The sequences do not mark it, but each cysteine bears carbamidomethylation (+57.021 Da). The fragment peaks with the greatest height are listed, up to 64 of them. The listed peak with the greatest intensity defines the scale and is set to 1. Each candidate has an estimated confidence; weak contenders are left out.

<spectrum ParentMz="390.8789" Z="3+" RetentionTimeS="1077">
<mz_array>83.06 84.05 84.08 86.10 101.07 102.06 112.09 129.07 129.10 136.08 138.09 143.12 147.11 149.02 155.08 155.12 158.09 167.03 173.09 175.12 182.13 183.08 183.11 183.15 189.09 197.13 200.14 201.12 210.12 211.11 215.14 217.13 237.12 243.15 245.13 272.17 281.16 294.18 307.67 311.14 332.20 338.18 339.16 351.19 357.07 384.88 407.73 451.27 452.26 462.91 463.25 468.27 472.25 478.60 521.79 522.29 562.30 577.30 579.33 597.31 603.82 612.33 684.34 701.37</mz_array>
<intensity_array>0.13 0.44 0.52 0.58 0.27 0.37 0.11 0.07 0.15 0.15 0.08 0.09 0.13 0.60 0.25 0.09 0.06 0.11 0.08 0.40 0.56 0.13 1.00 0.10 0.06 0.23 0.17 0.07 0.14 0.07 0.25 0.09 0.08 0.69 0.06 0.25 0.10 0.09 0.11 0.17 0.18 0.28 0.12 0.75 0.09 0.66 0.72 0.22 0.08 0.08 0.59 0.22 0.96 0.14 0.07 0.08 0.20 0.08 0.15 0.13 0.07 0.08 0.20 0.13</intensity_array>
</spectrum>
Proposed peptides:
1. QVELSEGRPR 0.99
PTMs: none
Formula: C48H83N17O17
Precursor error: -0.4 ppm
Matched intensity: 61%
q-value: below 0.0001
Protein: Isoleucine--tRNA ligase, cytoplasmic (FUG_LOCUS296878, A0A2H3H1S6)
Protein positions: 25-34
Measured neutral mass: 1169.615 Da
What each peak is:
183.11  internal LS-H2O
472.25  y8²⁺
351.19  y6²⁺
407.73  y7²⁺
243.15  y4²⁺
384.88  p-H2O³⁺
463.25  y8-H2O²⁺
86.10  L/I immonium
84.05  E-H2O immonium
175.12  y1
102.06  E immonium
101.07  a1
272.17  y2
468.27  y4-NH3
684.34  y6-NH3
200.14  a2
210.12  b2-H2O
701.37  y6
597.31  y5-NH3
339.16  b3-H2O
307.67  y5²⁺
112.09  R-NH3 immonium
522.29  y9²⁺+i
211.11  b2-NH3
521.79  y9²⁺
201.12  internal LS
158.09  y1-NH3

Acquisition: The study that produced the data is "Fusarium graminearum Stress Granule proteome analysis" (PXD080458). The analysed material came from Fusarium graminearum. Experimental condition: extract: stress granule-enriched fraction. Protein digestion was performed with trypsin. Measurements were performed with Q Exactive as the instrument.